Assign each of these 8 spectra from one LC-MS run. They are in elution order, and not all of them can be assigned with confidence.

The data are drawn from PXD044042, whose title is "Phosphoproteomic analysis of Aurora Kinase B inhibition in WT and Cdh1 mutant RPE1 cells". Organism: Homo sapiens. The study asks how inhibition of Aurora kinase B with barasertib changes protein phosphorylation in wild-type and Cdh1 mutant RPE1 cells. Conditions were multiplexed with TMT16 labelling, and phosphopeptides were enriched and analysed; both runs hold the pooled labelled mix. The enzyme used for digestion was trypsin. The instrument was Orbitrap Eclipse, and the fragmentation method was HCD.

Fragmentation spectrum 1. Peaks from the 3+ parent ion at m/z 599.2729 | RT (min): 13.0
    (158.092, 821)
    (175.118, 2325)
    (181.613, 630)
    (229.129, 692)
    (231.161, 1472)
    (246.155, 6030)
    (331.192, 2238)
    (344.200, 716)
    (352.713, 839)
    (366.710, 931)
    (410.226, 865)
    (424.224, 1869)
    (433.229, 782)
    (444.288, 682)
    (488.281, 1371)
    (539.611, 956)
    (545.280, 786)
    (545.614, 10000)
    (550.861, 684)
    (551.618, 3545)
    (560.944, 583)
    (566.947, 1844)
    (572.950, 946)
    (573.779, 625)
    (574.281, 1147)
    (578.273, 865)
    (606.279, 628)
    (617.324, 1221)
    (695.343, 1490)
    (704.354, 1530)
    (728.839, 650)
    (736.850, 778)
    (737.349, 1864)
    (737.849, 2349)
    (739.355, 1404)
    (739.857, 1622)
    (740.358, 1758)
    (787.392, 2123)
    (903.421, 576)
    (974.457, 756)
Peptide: [TMTpro]-RMS[Phospho]ADM[Oxidation]SEIEAR, 99%
Mods: a TMTpro tag on the N-terminus, phosphorylation on S3 and oxidation on M6; Precursor mass error: +0.1 ppm
Annotated peaks:
    (158.092, 821) <y1-NH3+>
    (175.118, 2325) <y1+>
    (181.613, 630) <?>
    (229.129, 692) <y2-NH3+>
    (231.161, 1472) <b1++>
    (246.155, 6030) <y2+>
    (331.192, 2238) <b3-H3PO4++>
    (344.200, 716) <?>
    (352.713, 839) <?>
    (366.710, 931) <b4-H3PO4++>
    (410.226, 865) <?>
    (424.224, 1869) <b5-H3PO4++>
    (433.229, 782) <?>
    (444.288, 682) <?>
    (488.281, 1371) <y4+>
    (539.611, 956) <?>
    (545.280, 786) <?>
    (545.614, 10000) <?>
    (550.861, 684) <?>
    (551.618, 3545) <?>
    (560.944, 583) <?>
    (566.947, 1844) <?>
    (572.950, 946) <?>
    (573.779, 625) <?>
    (574.281, 1147) <?>
    (578.273, 865) <?>
    (606.279, 628) <?>
    (617.324, 1221) <y5+>
    (695.343, 1490) <?>
    (704.354, 1530) <y6+>
    (728.839, 650) <?>
    (736.850, 778) <?>
    (737.349, 1864) <?>
    (737.849, 2349) <?>
    (739.355, 1404) <?>
    (739.857, 1622) <?>
    (740.358, 1758) <?>
    (787.392, 2123) <y7-CH4SO+>
    (903.421, 576) <?>
    (974.457, 756) <?>

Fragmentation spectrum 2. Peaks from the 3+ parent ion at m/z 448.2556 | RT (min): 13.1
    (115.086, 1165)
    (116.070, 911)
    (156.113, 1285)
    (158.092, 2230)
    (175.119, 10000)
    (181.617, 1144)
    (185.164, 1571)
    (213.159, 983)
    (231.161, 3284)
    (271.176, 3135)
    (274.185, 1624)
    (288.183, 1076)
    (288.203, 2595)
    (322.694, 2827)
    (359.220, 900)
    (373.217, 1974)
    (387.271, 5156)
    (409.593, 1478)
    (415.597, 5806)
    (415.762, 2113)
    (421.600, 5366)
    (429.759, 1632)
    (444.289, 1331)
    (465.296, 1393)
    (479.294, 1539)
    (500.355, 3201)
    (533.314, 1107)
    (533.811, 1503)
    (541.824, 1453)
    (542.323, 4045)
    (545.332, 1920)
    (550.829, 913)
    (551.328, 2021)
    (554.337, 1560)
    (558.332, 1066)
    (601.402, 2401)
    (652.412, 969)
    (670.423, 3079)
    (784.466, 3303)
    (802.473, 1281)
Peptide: [TMTpro]-RNS[Phospho]TIVLR, 98%
Mods: a TMTpro tag on the N-terminus and phosphorylation on S3; Precursor mass error: -0.3 ppm
Annotated peaks:
    (115.086, 1165) <?>
    (116.070, 911) <?>
    (156.113, 1285) <?>
    (158.092, 2230) <y1-NH3+>
    (175.119, 10000) <y1+>
    (181.617, 1144) <?>
    (185.164, 1571) <internal IV-CO>
    (213.159, 983) <internal IV>
    (231.161, 3284) <b1++>
    (271.176, 3135) <y2-NH3+>
    (274.185, 1624) <?>
    (288.183, 1076) <b2++>
    (288.203, 2595) <y2+>
    (322.694, 2827) <b3-H3PO4++>
    (359.220, 900) <?>
    (373.217, 1974) <b4-H3PO4++>
    (387.271, 5156) <y3+>
    (409.593, 1478) <?>
    (415.597, 5806) <p-H3PO4+++>
    (415.762, 2113) <?>
    (421.600, 5366) <?>
    (429.759, 1632) <b5-H3PO4++>
    (444.289, 1331) <?>
    (465.296, 1393) <?>
    (479.294, 1539) <b6-H3PO4++>
    (500.355, 3201) <y4+>
    (533.314, 1107) <?>
    (533.811, 1503) <?>
    (541.824, 1453) <?>
    (542.323, 4045) <?>
    (545.332, 1920) <?>
    (550.829, 913) <?>
    (551.328, 2021) <?>
    (554.337, 1560) <?>
    (558.332, 1066) <b2-NH3+>
    (601.402, 2401) <y5+>
    (652.412, 969) <?>
    (670.423, 3079) <y6-H3PO4+>
    (784.466, 3303) <y7-H3PO4+>
    (802.473, 1281) <?>

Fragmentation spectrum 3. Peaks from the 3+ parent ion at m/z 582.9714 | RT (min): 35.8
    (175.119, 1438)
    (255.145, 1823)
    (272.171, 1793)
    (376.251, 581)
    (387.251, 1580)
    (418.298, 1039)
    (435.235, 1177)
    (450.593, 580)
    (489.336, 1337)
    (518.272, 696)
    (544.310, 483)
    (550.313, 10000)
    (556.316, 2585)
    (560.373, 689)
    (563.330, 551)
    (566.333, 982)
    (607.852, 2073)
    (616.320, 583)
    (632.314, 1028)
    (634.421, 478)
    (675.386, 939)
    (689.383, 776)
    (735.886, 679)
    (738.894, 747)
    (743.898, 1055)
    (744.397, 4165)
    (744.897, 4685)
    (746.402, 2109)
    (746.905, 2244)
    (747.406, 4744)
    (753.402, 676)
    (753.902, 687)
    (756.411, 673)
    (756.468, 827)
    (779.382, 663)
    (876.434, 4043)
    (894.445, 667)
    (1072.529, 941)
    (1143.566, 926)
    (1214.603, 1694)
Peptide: [TMTpro]-LAAGRPFNT[Phospho]YPR, 99%
Mods: a TMTpro tag on the N-terminus and phosphorylation on T9; Precursor mass error: -0.9 ppm
Annotated peaks:
    (175.119, 1438) <y1+>
    (255.145, 1823) <y2-NH3+>
    (272.171, 1793) <y2+>
    (376.251, 581) <?>
    (387.251, 1580) <b5++>
    (418.298, 1039) <b1+>
    (435.235, 1177) <y3+>
    (450.593, 580) <?>
    (489.336, 1337) <b2+>
    (518.272, 696) <y4-H3PO4+>
    (544.310, 483) <?>
    (550.313, 10000) <p-H3PO4+++>
    (556.316, 2585) <?>
    (560.373, 689) <b3+>
    (563.330, 551) <?>
    (566.333, 982) <b8++>
    (607.852, 2073) <b9-H3PO4++>
    (616.320, 583) <y11-H3PO4++>
    (632.314, 1028) <y5-H3PO4+>
    (634.421, 478) <?>
    (675.386, 939) <?>
    (689.383, 776) <b10-H3PO4++>
    (735.886, 679) <?>
    (738.894, 747) <?>
    (743.898, 1055) <?>
    (744.397, 4165) <?>
    (744.897, 4685) <?>
    (746.402, 2109) <?>
    (746.905, 2244) <?>
    (747.406, 4744) <?>
    (753.402, 676) <?>
    (753.902, 687) <?>
    (756.411, 673) <?>
    (756.468, 827) <b5-NH3+>
    (779.382, 663) <y6-H3PO4+>
    (876.434, 4043) <y7-H3PO4+>
    (894.445, 667) <?>
    (1072.529, 941) <?>
    (1143.566, 926) <?>
    (1214.603, 1694) <?>

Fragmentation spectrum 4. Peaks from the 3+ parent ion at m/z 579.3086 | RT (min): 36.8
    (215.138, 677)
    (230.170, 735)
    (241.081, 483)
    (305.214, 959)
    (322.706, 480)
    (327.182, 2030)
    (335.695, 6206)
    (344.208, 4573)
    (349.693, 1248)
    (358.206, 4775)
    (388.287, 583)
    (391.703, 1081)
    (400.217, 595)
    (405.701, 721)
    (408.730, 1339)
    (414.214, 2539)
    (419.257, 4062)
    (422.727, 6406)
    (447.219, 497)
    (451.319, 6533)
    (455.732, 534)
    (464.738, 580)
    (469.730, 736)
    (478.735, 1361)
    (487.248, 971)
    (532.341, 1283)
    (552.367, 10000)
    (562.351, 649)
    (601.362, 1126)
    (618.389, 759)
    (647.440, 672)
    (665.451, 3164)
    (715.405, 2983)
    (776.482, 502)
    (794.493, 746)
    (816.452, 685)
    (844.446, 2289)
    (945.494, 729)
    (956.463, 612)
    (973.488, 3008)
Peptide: [TMTpro]-NLS[Phospho]NEELTK[TMTpro], 99%
Mods: a TMTpro tag on the N-terminus, phosphorylation on S3 and a TMTpro tag on K9; Precursor mass error: -0.6 ppm
Annotated peaks:
    (215.138, 677) <internal LT>
    (230.170, 735) <?>
    (241.081, 483) <?>
    (305.214, 959) <cleaved tag>
    (322.706, 480) <?>
    (327.182, 2030) <?>
    (335.695, 6206) <?>
    (344.208, 4573) <?>
    (349.693, 1248) <?>
    (358.206, 4775) <?>
    (388.287, 583) <?>
    (391.703, 1081) <?>
    (400.217, 595) <?>
    (405.701, 721) <?>
    (408.730, 1339) <?>
    (414.214, 2539) <?>
    (419.257, 4062) <b1+>
    (422.727, 6406) <?>
    (447.219, 497) <?>
    (451.319, 6533) <y1+>
    (455.732, 534) <?>
    (464.738, 580) <?>
    (469.730, 736) <?>
    (478.735, 1361) <?>
    (487.248, 971) <?>
    (532.341, 1283) <b2+>
    (552.367, 10000) <y2+>
    (562.351, 649) <?>
    (601.362, 1126) <b3-H3PO4+>
    (618.389, 759) <?>
    (647.440, 672) <y3-H2O+>
    (665.451, 3164) <y3+>
    (715.405, 2983) <b4-H3PO4+>
    (776.482, 502) <y4-H2O+>
    (794.493, 746) <y4+>
    (816.452, 685) <?>
    (844.446, 2289) <b5-H3PO4+>
    (945.494, 729) <?>
    (956.463, 612) <?>
    (973.488, 3008) <b6-H3PO4+>

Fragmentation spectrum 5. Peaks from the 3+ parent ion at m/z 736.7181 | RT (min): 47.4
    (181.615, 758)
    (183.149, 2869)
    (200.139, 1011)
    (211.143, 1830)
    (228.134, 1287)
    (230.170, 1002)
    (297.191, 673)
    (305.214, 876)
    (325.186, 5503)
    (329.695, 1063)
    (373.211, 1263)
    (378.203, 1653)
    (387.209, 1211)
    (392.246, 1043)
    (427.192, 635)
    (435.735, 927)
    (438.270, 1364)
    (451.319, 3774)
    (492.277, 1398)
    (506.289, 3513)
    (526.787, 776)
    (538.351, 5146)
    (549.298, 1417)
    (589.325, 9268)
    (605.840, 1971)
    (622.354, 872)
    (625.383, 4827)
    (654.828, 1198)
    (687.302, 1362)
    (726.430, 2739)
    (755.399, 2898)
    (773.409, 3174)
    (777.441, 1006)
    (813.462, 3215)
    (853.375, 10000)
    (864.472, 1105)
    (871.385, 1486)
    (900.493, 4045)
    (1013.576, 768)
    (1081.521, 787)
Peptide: [TMTpro]-SNT[Phospho]PSPLNLSSTSSK[TMTpro], 99%
Mods: a TMTpro tag on the N-terminus, phosphorylation on T3 and a TMTpro tag on K15; Precursor mass error: -0.3 ppm
Annotated peaks:
    (181.615, 758) <?>
    (183.149, 2869) <internal PL-CO>
    (200.139, 1011) <internal LN-CO>
    (211.143, 1830) <internal PL>
    (228.134, 1287) <internal LN>
    (230.170, 1002) <?>
    (297.191, 673) <?>
    (305.214, 876) <cleaved tag>
    (325.186, 5503) <internal PLN>
    (329.695, 1063) <?>
    (373.211, 1263) <?>
    (378.203, 1653) <?>
    (387.209, 1211) <?>
    (392.246, 1043) <b1+>
    (427.192, 635) <?>
    (435.735, 927) <?>
    (438.270, 1364) <internal PLNL>
    (451.319, 3774) <y1+>
    (492.277, 1398) <?>
    (506.289, 3513) <b2+>
    (526.787, 776) <?>
    (538.351, 5146) <y2+>
    (549.298, 1417) <?>
    (589.325, 9268) <b3-H3PO4+>
    (605.840, 1971) <?>
    (622.354, 872) <internal PSPLNL>
    (625.383, 4827) <y3+>
    (654.828, 1198) <?>
    (687.302, 1362) <b3+>
    (726.430, 2739) <y4+>
    (755.399, 2898) <?>
    (773.409, 3174) <b5-H3PO4+>
    (777.441, 1006) <?>
    (813.462, 3215) <y5+>
    (853.375, 10000) <b5-H2O+>
    (864.472, 1105) <?>
    (871.385, 1486) <b5+>
    (900.493, 4045) <y6+>
    (1013.576, 768) <y7+>
    (1081.521, 787) <b7+>

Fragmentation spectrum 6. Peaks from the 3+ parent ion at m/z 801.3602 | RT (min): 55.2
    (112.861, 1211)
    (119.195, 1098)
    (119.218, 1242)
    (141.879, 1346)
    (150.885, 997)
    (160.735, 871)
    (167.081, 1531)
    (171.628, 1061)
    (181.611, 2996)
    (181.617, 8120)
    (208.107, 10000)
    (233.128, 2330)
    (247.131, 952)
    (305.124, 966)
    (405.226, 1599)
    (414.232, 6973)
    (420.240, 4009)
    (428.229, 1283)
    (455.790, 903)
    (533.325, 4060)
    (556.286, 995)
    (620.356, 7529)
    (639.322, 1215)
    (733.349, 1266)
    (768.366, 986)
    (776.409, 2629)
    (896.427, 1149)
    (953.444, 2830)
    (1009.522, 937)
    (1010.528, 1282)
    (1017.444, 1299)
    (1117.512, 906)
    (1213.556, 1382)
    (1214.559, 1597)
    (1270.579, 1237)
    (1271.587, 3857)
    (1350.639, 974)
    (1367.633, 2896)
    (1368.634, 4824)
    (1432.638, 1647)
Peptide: [TMTpro]-DLSSS[Phospho]PPGPYGQEM[Oxidation]YAFR, 65% or [TMTpro]-DLSS[Phospho]SPPGPYGQEM[Oxidation]YAFR, 20% or [TMTpro]-DLSSSPPGPY[Phospho]GQEM[Oxidation]YAFR, 5%
These differ only in where the modification sits.
Annotated peaks (first sequence):
    (112.861, 1211) <?>
    (119.195, 1098) <?>
    (119.218, 1242) <?>
    (141.879, 1346) <?>
    (150.885, 997) <?>
    (160.735, 871) <?>
    (167.081, 1531) <?>
    (171.628, 1061) <?>
    (181.611, 2996) <?>
    (181.617, 8120) <?>
    (208.107, 10000) <?>
    (233.128, 2330) <?>
    (247.131, 952) <?>
    (305.124, 966) <?>
    (405.226, 1599) <?>
    (414.232, 6973) <?>
    (420.240, 4009) <b1+>
    (428.229, 1283) <?>
    (455.790, 903) <?>
    (533.325, 4060) <b2+>
    (556.286, 995) <y4+>
    (620.356, 7529) <b3+>
    (639.322, 1215) <y5-CH4SO+>
    (733.349, 1266) <?>
    (768.366, 986) <y6-CH4SO+>
    (776.409, 2629) <b5-H3PO4+>
    (896.427, 1149) <y7-CH4SO+>
    (953.444, 2830) <y8-CH4SO+>
    (1009.522, 937) <?>
    (1010.528, 1282) <?>
    (1017.444, 1299) <y8+>
    (1117.512, 906) <?>
    (1213.556, 1382) <y10-CH4SO+>
    (1214.559, 1597) <y10-CH4SO+ M+1>
    (1270.579, 1237) <y11-CH4SO+>
    (1271.587, 3857) <?>
    (1350.639, 974) <?>
    (1367.633, 2896) <y12-CH4SO+>
    (1368.634, 4824) <y12-CH4SO+ M+1>
    (1432.638, 1647) <?>

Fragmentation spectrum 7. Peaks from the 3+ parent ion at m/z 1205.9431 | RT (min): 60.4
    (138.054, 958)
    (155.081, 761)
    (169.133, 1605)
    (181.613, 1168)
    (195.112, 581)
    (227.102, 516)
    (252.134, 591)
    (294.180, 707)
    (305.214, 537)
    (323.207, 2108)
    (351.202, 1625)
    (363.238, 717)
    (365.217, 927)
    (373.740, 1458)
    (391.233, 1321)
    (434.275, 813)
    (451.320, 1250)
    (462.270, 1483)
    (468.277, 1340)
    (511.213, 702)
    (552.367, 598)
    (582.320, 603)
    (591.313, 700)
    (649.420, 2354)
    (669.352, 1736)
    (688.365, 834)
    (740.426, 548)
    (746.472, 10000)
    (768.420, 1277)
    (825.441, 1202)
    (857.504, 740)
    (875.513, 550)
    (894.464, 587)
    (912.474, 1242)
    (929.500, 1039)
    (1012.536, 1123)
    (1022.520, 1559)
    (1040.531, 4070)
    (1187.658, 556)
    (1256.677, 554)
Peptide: [TMTpro]-YGGSVGSQPPPVAPEPGPVPSS[Phospho]PSQEPPTK[TMTpro], 85%
Mods: a TMTpro tag on the N-terminus, phosphorylation on S22 and a TMTpro tag on K30; Precursor mass error: -2.2 ppm
Annotated peaks:
    (138.054, 958) <?>
    (155.081, 761) <internal PG>
    (169.133, 1605) <?>
    (181.613, 1168) <?>
    (195.112, 581) <internal PP>
    (227.102, 516) <internal PE>
    (252.134, 591) <internal PGP>
    (294.180, 707) <internal PPV>
    (305.214, 537) <cleaved tag>
    (323.207, 2108) <?>
    (351.202, 1625) <internal PGPV>
    (363.238, 717) <?>
    (365.217, 927) <internal PPVA>
    (373.740, 1458) <y4++>
    (391.233, 1321) <internal PPPV>
    (434.275, 813) <?>
    (451.320, 1250) <y1+>
    (462.270, 1483) <internal PPPVA>
    (468.277, 1340) <b1+>
    (511.213, 702) <?>
    (552.367, 598) <y2+>
    (582.320, 603) <b3+>
    (591.313, 700) <internal PPVAPE>
    (649.420, 2354) <y3+>
    (669.352, 1736) <b4+>
    (688.365, 834) <?>
    (740.426, 548) <a5+>
    (746.472, 10000) <y4+>
    (768.420, 1277) <b5+>
    (825.441, 1202) <b6+>
    (857.504, 740) <y5-H2O+>
    (875.513, 550) <y5+>
    (894.464, 587) <b7-H2O+>
    (912.474, 1242) <b7+>
    (929.500, 1039) <?>
    (1012.536, 1123) <a8+>
    (1022.520, 1559) <b8-H2O+>
    (1040.531, 4070) <b8+>
    (1187.658, 556) <y8+>
    (1256.677, 554) <y9-H3PO4+>

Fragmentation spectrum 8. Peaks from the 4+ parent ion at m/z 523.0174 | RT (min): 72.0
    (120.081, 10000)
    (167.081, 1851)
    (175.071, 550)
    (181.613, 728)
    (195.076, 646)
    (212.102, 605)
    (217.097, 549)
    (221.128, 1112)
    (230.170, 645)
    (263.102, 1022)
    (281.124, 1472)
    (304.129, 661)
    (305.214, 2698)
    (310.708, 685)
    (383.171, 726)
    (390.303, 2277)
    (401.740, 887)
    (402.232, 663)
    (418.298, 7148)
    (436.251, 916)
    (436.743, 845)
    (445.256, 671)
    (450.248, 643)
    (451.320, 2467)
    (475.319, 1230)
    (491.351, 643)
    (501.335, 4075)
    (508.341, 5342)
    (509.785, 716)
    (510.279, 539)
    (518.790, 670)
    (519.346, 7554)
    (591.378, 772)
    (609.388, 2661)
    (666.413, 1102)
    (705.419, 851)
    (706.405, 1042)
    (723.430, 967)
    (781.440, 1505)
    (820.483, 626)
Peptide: [TMTpro]-LTFDSSFS[Phospho]PNTGK[TMTpro], 95%
Mods: a TMTpro tag on the N-terminus, phosphorylation on S8 and a TMTpro tag on K13; Precursor mass error: -1.0 ppm
Annotated peaks:
    (120.081, 10000) <immonium F>
    (167.081, 1851) <?>
    (175.071, 550) <internal SS>
    (181.613, 728) <?>
    (195.076, 646) <?>
    (212.102, 605) <internal PN>
    (217.097, 549) <?>
    (221.128, 1112) <?>
    (230.170, 645) <?>
    (263.102, 1022) <internal FD>
    (281.124, 1472) <?>
    (304.129, 661) <?>
    (305.214, 2698) <cleaved tag>
    (310.708, 685) <?>
    (383.171, 726) <?>
    (390.303, 2277) <a1+>
    (401.740, 887) <y5-H2O++>
    (402.232, 663) <y5-NH3++>
    (418.298, 7148) <b1+>
    (436.251, 916) <?>
    (436.743, 845) <?>
    (445.256, 671) <y6-H3PO4++>
    (450.248, 643) <?>
    (451.320, 2467) <y1+>
    (475.319, 1230) <?>
    (491.351, 643) <a2+>
    (501.335, 4075) <b2-H2O+>
    (508.341, 5342) <y2+>
    (509.785, 716) <?>
    (510.279, 539) <?>
    (518.790, 670) <y7-H3PO4++>
    (519.346, 7554) <b2+>
    (591.378, 772) <y3-H2O+>
    (609.388, 2661) <y3+>
    (666.413, 1102) <b3+>
    (705.419, 851) <y4-H2O+>
    (706.405, 1042) <y4-NH3+>
    (723.430, 967) <y4+>
    (781.440, 1505) <b4+>
    (820.483, 626) <y5+>